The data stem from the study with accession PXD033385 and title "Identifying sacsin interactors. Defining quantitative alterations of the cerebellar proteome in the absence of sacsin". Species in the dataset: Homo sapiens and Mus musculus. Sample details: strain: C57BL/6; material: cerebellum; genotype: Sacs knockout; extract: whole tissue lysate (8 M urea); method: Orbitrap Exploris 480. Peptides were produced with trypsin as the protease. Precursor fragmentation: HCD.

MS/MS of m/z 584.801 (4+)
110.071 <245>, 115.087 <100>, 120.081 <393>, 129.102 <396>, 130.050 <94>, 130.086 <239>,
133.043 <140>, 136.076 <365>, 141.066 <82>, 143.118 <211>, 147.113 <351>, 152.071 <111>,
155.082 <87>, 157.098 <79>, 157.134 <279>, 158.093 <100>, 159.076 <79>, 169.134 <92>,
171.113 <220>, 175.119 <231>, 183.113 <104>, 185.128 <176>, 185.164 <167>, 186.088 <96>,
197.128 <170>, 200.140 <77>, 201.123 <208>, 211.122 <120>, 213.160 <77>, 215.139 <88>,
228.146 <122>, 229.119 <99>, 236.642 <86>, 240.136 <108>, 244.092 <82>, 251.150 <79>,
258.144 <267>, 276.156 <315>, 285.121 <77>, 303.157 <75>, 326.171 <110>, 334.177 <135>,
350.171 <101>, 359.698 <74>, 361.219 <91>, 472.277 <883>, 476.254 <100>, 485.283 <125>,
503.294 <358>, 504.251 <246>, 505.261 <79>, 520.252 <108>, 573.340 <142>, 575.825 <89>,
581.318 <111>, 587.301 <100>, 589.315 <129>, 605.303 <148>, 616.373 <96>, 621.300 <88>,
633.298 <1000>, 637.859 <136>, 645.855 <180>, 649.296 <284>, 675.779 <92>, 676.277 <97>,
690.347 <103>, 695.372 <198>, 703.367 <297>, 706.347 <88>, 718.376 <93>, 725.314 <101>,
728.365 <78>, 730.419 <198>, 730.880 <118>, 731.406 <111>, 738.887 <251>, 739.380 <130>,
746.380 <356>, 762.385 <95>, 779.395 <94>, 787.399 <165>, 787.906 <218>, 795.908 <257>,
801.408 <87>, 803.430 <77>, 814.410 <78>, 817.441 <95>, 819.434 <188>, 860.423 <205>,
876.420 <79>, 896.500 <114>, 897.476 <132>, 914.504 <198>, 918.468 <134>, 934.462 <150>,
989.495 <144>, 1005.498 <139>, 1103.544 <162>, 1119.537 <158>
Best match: unassigned
Neutral mass: 2335.175 Da